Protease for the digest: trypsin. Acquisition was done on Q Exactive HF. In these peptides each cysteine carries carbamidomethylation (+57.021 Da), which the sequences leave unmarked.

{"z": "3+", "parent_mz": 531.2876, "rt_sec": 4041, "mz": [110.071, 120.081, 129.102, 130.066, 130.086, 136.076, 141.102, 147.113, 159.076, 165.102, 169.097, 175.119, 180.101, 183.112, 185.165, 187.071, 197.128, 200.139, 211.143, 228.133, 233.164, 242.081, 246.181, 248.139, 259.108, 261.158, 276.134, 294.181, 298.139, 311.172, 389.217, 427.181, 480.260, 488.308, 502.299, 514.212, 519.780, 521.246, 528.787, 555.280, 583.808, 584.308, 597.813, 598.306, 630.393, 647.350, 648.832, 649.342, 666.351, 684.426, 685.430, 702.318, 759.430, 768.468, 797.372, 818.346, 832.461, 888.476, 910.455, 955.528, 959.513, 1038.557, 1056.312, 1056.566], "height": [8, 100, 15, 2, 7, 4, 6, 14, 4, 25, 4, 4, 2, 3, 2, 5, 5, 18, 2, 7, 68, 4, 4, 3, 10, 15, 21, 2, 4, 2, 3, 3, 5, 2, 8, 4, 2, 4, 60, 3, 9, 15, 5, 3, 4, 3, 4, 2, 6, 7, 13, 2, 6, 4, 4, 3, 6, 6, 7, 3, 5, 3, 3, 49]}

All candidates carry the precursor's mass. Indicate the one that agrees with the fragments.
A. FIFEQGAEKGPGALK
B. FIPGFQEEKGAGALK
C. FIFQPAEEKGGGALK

Option: C; peptide: FIFQPAEEKGGGALK. A count of matched b and y ions gives 3 for A, 3 for B and 11 for C.

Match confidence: 99%
Marked peaks: imm. F at 120.081, y1-18 at 129.102, y1-17 at 130.086, int. PA-28 at 141.102, y1 at 147.113, int. PA at 169.097, a2 at 233.164, int. FQ-28 at 248.139, b2 at 261.158, int. FQ at 276.134, int. PAE at 298.139, int. IFQ at 389.217, int. PAEE at 427.181, y10^2 at 480.260, y6 at 502.299, y11-18^2 at 519.780, y11^2 at 528.787, int. PAEEK at 555.280, y12-18^2 at 583.808, y12-17^2 at 584.308, y7 at 630.393, y13^2 at 666.351, y8 at 759.430, y9 at 888.476, y10 at 959.513, y11-18 at 1038.557, y11 at 1056.566